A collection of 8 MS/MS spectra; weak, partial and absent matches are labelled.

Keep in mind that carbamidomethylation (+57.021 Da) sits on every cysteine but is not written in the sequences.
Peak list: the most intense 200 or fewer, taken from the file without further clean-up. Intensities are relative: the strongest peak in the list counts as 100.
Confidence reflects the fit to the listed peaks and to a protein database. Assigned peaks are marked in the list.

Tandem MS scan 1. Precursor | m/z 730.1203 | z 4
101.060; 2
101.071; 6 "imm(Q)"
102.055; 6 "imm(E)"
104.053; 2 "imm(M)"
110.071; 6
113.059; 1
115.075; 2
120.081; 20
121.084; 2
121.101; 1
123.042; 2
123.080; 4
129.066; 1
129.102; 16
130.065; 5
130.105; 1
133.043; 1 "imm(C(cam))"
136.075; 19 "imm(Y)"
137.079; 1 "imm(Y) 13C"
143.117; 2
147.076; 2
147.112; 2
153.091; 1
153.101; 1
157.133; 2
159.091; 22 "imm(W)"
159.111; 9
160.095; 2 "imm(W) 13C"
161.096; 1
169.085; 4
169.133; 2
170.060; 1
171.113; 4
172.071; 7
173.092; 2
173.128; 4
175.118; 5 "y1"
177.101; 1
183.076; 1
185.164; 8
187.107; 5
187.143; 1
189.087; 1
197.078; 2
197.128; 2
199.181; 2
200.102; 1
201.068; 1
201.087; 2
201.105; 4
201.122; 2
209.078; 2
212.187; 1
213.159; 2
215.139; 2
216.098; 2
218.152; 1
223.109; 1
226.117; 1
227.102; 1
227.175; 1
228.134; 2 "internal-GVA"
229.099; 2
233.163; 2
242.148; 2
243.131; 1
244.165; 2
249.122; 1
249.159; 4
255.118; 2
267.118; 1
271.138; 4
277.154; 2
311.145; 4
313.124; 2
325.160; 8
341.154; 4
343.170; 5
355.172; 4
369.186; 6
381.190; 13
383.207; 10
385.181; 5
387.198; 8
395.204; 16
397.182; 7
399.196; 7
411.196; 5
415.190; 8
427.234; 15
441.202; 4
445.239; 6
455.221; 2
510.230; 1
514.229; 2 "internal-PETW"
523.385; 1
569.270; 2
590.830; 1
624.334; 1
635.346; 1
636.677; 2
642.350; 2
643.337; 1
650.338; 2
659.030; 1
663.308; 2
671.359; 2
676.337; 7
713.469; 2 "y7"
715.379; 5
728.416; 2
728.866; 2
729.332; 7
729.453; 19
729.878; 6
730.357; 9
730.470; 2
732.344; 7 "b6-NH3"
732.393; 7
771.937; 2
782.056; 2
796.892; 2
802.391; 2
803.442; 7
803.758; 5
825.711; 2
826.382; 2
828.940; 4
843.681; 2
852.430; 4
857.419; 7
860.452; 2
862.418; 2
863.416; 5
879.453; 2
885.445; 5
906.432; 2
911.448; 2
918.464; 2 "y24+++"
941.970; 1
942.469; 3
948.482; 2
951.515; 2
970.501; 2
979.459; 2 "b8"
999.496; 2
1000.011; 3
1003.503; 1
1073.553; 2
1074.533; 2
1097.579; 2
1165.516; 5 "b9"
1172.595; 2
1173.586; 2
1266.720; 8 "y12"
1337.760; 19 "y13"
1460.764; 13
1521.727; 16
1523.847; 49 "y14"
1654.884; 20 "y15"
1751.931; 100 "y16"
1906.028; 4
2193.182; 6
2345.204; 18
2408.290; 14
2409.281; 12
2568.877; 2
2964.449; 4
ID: YKSLCPETWPMWAGRPQDGVAVLVR with an M+1 precursor (confidence 0.55); else other (confidence 0.45)

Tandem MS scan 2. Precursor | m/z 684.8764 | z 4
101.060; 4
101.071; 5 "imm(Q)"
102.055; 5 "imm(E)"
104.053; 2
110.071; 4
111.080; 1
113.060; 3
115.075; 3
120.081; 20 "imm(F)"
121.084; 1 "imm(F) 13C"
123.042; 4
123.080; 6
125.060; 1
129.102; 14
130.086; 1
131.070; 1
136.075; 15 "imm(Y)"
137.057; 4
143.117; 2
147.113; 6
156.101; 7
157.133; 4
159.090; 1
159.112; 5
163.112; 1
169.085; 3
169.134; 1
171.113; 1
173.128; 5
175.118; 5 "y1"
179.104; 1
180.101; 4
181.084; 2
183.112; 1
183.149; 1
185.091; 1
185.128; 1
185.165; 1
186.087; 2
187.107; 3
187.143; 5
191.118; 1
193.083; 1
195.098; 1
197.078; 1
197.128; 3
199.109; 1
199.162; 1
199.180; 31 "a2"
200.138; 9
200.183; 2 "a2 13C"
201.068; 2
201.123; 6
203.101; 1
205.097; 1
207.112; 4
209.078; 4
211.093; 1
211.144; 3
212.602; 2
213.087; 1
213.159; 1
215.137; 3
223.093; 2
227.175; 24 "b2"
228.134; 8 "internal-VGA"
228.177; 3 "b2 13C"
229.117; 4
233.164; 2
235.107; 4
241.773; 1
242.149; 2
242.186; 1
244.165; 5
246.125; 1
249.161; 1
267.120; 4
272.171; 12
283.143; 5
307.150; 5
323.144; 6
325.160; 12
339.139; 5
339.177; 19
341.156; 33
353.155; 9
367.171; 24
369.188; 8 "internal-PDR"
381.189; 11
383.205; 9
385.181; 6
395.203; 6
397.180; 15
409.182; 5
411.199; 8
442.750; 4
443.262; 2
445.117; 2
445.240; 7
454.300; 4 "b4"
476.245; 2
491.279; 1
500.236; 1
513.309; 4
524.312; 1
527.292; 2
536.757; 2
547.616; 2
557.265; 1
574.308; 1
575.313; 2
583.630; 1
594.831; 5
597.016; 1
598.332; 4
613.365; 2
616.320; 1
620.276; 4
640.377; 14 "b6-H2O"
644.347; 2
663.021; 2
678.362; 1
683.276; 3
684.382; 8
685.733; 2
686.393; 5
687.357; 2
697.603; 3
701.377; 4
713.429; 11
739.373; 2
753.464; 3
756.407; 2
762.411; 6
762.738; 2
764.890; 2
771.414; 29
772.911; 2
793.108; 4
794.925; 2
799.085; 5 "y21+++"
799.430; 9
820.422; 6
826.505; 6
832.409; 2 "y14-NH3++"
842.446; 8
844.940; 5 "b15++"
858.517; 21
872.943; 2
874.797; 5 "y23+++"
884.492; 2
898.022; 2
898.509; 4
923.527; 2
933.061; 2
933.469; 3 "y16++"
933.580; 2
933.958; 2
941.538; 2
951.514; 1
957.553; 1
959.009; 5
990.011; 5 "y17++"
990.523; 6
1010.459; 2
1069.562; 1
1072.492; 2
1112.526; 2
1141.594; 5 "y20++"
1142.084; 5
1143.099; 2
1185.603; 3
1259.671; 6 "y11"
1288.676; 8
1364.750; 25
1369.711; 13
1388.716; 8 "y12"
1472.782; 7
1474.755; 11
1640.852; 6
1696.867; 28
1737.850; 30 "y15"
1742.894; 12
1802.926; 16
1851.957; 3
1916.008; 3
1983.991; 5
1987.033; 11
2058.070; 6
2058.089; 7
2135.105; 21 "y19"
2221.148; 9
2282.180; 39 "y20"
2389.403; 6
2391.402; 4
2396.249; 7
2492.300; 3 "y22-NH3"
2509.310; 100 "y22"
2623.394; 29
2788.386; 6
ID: ILNIFGVIKGYEEPDRYVVVGAQR with an M+1 precursor (confidence 0.99)
Explained intensity: 31%
Protein match: Transferrin receptor protein 1 (Tfrc, Q62351)
Residues whose order the peaks leave open: G6-V7, G10-E12, P14-D15, R16-Q23

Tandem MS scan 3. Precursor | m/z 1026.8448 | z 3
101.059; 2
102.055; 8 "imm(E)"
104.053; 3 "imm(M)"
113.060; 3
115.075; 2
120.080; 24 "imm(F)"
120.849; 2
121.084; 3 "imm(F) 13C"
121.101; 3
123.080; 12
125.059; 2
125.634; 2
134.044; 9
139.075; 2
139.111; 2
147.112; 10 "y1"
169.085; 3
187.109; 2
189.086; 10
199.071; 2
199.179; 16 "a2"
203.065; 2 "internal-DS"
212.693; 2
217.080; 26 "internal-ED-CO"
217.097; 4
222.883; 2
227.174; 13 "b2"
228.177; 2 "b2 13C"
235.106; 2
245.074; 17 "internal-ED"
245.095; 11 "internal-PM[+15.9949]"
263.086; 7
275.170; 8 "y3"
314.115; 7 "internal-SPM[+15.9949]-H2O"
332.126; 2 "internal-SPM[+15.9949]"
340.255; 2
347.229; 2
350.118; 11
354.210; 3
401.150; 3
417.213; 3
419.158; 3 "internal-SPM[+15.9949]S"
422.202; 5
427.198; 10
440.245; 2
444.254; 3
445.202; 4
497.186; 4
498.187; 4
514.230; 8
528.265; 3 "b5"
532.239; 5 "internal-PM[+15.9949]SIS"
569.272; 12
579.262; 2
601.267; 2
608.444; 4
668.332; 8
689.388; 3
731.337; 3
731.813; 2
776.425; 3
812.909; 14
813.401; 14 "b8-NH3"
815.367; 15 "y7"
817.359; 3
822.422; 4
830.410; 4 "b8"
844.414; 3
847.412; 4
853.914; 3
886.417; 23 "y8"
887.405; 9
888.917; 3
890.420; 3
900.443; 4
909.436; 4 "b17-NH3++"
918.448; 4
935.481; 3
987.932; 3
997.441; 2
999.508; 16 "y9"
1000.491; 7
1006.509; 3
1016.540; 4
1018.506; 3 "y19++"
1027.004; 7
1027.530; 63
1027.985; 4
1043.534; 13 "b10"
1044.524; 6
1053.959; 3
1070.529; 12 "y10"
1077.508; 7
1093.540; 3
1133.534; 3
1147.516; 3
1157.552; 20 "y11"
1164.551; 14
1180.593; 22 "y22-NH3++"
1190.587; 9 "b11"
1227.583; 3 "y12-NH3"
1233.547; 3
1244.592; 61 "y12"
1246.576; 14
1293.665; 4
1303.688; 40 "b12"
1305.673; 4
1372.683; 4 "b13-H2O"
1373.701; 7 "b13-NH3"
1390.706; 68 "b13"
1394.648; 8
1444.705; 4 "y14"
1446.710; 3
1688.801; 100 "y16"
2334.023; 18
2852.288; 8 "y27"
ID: ILGEDSSKNVFLSPM[+15.9949]SISSALAMVFM[+31.9898]GAK (confidence 0.55); else ILGEDSSKNVFLSPM[+15.9949]SISSALAM[+31.9898]VFMGAK (confidence 0.35)
The fragments leave the site open.

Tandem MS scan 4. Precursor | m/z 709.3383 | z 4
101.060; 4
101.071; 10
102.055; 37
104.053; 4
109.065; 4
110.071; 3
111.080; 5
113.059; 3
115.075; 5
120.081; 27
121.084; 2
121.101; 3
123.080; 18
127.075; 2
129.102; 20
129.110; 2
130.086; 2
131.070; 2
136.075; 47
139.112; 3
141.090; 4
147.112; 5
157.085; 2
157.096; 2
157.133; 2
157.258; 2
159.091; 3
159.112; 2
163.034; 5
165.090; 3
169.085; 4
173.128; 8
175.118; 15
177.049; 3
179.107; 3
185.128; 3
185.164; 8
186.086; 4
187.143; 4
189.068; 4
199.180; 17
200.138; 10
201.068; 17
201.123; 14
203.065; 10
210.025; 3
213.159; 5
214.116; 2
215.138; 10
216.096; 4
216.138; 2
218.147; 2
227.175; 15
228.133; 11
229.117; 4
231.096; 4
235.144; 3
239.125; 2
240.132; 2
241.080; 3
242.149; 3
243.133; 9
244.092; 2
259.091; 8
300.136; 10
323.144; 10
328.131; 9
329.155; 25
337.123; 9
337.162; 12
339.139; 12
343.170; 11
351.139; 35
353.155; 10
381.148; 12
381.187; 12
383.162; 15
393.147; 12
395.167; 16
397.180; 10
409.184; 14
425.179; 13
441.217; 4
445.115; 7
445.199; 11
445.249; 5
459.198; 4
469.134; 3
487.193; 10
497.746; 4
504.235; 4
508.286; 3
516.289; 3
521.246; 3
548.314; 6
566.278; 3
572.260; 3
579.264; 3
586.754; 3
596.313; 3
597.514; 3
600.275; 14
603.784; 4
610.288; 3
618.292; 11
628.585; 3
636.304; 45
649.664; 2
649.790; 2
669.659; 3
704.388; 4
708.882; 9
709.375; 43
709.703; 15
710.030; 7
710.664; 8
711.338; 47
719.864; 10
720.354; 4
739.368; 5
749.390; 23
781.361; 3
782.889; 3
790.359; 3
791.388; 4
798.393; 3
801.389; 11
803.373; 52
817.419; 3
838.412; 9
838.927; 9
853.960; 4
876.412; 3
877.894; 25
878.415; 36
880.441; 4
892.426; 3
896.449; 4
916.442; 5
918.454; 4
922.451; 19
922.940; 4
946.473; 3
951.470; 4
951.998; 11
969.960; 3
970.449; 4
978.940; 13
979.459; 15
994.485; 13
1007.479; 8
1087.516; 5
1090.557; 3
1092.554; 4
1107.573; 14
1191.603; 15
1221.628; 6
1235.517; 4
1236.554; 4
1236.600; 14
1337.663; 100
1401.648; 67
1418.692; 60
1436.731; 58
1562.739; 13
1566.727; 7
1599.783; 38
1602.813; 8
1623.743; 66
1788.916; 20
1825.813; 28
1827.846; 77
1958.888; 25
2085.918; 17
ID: none found

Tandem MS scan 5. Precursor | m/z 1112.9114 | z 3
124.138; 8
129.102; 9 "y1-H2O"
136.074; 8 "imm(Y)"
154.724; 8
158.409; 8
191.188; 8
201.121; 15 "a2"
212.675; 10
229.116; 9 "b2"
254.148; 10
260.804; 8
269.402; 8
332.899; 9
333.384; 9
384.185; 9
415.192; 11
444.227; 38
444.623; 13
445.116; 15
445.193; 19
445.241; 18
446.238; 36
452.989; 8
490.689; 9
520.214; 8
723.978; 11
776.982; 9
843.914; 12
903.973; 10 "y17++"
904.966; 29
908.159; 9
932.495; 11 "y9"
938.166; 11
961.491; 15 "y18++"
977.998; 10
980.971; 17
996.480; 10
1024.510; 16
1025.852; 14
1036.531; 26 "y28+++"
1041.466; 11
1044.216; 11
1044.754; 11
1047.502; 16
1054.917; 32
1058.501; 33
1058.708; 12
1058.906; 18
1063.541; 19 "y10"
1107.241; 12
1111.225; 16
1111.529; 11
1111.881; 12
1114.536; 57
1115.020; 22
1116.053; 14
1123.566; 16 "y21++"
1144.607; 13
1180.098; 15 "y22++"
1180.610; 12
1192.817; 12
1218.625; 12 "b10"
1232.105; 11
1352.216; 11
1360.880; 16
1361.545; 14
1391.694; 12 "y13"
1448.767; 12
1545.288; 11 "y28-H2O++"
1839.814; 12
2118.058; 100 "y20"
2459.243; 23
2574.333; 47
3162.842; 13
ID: DIYDQKLTLQPVDNSTISLQMGTNKVASQK with an M+1 precursor (confidence 0.60); else other (confidence 0.40)

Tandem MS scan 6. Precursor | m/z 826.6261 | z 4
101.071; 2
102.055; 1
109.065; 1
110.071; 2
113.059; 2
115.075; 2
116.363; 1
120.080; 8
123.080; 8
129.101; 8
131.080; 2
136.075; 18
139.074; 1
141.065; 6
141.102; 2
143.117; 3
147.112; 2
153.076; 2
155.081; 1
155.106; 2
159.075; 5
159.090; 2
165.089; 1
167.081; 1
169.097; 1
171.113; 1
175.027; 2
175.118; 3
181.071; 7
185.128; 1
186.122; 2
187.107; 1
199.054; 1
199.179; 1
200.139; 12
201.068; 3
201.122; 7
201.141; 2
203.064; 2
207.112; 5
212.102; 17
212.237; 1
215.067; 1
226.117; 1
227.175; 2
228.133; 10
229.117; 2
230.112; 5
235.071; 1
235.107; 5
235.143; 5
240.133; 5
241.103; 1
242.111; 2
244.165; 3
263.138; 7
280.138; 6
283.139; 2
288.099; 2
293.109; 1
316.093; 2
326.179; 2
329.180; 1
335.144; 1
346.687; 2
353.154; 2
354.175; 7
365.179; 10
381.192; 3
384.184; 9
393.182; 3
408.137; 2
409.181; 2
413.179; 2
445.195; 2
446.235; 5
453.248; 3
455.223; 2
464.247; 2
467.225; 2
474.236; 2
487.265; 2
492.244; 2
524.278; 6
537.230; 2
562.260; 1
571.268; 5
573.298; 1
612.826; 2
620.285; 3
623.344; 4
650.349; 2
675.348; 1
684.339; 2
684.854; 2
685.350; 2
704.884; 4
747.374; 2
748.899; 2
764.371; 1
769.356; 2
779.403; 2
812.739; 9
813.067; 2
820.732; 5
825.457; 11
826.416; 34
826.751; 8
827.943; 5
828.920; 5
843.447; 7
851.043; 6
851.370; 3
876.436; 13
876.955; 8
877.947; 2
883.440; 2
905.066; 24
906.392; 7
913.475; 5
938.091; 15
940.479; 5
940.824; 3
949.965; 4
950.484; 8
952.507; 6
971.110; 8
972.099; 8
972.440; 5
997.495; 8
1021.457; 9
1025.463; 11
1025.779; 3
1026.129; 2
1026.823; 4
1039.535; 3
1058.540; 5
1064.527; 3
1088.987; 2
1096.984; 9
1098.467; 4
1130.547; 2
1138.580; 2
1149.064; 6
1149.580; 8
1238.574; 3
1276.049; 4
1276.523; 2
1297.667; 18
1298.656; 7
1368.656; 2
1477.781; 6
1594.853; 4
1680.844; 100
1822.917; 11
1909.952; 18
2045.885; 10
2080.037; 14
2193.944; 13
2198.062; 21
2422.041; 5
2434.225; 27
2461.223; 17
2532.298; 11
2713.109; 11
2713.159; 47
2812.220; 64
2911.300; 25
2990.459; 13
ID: no confident match

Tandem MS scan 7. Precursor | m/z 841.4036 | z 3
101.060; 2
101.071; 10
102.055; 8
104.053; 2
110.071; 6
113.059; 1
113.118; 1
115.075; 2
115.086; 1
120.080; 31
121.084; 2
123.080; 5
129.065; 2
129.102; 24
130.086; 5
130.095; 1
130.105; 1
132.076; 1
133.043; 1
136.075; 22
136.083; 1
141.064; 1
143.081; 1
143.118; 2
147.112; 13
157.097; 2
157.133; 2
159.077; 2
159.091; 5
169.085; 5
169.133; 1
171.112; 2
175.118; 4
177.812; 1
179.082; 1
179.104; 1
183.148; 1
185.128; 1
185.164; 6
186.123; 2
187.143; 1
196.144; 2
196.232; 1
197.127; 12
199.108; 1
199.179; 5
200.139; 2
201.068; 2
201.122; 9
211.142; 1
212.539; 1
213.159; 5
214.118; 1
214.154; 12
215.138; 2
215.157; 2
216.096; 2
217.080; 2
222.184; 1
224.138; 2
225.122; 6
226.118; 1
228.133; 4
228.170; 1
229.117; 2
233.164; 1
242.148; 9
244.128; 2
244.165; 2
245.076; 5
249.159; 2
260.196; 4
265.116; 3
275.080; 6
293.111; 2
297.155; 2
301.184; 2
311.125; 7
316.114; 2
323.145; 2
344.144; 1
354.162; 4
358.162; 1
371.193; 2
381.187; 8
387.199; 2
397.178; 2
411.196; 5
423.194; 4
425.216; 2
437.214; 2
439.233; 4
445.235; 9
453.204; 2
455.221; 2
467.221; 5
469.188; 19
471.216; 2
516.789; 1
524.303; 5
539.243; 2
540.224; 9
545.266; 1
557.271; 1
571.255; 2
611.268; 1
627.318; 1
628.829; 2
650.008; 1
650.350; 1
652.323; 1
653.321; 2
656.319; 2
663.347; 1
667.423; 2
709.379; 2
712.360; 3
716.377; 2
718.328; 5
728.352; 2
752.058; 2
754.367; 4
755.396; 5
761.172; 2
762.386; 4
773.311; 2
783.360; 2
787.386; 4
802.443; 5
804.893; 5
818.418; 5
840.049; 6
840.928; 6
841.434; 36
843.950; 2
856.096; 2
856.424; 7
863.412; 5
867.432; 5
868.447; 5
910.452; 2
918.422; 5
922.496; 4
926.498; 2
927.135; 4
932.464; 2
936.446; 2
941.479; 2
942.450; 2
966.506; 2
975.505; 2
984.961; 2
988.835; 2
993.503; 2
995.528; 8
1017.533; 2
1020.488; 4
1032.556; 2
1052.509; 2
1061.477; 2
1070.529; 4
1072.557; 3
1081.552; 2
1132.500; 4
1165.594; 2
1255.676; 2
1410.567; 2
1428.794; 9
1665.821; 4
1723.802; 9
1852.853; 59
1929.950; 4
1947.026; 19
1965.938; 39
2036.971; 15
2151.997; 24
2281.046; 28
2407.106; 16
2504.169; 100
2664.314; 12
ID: unidentified

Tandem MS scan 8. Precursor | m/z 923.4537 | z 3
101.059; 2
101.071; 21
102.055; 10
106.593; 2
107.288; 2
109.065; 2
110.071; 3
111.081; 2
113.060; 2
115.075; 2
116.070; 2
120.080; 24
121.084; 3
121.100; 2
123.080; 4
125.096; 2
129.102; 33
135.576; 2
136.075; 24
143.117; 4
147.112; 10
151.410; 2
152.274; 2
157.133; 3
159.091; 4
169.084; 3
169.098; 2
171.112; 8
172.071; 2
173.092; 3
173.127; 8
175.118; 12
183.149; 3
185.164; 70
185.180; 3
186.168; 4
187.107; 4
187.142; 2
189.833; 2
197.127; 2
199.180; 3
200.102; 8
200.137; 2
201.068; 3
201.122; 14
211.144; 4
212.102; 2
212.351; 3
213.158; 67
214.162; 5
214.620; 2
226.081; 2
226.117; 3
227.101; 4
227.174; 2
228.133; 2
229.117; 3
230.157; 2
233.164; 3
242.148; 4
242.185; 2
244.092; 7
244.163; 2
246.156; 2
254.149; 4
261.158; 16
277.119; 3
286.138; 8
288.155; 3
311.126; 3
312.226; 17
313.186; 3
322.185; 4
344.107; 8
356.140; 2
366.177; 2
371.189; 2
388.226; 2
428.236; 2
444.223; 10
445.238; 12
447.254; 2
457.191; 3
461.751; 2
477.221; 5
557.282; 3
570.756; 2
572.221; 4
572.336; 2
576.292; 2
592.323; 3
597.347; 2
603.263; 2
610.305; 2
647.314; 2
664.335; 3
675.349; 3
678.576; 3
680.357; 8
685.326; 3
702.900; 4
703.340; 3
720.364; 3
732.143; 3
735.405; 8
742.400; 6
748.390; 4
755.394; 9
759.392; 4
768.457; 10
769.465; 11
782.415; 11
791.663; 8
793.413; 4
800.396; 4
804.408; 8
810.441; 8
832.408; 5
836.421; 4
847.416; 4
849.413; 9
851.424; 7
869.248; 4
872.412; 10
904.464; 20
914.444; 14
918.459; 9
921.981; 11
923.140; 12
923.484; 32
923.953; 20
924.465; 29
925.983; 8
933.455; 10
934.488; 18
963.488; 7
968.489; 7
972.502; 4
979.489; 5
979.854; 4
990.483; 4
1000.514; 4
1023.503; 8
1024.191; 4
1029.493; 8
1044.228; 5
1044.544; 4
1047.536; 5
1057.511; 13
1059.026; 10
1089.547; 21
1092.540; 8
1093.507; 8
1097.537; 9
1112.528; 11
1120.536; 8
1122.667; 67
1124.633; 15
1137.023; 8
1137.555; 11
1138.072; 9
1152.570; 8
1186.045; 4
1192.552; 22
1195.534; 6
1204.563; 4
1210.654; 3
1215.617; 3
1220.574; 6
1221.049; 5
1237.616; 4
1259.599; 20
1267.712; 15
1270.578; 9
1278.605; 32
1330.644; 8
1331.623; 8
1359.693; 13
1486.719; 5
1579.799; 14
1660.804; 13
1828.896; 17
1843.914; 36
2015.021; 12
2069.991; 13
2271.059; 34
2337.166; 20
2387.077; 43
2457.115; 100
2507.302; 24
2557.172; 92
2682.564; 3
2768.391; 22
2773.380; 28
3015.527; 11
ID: not identified

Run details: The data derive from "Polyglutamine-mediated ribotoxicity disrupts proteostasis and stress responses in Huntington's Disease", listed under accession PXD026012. Organisms in this study: Homo sapiens and Mus musculus. Protein digestion was performed with trypsin. Processing: isotope clusters collapsed and converted to charge 1; other peaks left as measured.